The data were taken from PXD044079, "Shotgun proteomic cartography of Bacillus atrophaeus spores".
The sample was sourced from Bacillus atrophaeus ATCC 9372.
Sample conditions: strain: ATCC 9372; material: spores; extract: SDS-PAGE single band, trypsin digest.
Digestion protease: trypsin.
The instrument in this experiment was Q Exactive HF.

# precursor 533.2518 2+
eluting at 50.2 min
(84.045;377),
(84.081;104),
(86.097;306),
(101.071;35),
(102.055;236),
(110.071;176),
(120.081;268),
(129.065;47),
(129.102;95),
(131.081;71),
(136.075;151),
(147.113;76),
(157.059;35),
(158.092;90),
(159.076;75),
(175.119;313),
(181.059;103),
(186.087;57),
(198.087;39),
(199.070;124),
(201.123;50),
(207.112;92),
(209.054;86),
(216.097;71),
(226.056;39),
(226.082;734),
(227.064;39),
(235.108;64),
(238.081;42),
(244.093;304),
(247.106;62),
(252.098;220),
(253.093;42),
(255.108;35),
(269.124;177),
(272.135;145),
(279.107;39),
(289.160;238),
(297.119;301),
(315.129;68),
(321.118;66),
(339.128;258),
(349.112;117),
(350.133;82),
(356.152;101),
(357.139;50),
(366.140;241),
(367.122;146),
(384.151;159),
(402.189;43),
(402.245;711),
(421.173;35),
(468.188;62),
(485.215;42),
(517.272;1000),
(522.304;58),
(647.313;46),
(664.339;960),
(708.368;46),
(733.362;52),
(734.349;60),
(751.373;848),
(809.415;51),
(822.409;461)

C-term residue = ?
The residue is arginine (R).

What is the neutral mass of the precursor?
Multiplying (m/z − 1.00728) by 2 gives a neutral mass of 1064.489 Da.

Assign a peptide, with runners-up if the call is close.
ENASFDINR
Assignment confidence: 0.99

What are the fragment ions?
84.05 is immonium E-H2O; 86.10 is immonium L/I; 102.06 is a1+; 120.08 is immonium F; 131.08 is internal AS-CO; 158.09 is y1-NH3+; 159.08 is internal AS; 175.12 is y1+; 186.09 is internal NA; 207.11 is internal SF-CO; 216.10 is a2+; 226.08 is b2-H2O+; 227.06 is b2-NH3+; 235.11 is internal SF; 244.09 is b2+; 272.14 is y2-NH3+; 289.16 is y2+; 297.12 is b3-H2O+; 315.13 is b3+; 350.13 is internal SFD; 384.15 is b4-H2O+; 402.25 is y3+; 421.17 is internal ASFD; 517.27 is y4+; 647.31 is y5-NH3+; 664.34 is y5+; 733.36 is y6-H2O+; 734.35 is y6-NH3+; 751.37 is y6+; 822.41 is y7+

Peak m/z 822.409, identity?
m/z 822.409 corresponds to y7+, i.e. the last 7 residues (ASFDINR), charge 1+.

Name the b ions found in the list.
b2 and b3.

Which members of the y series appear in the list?
y1, y2, y3, y4, y5, y6 and y7.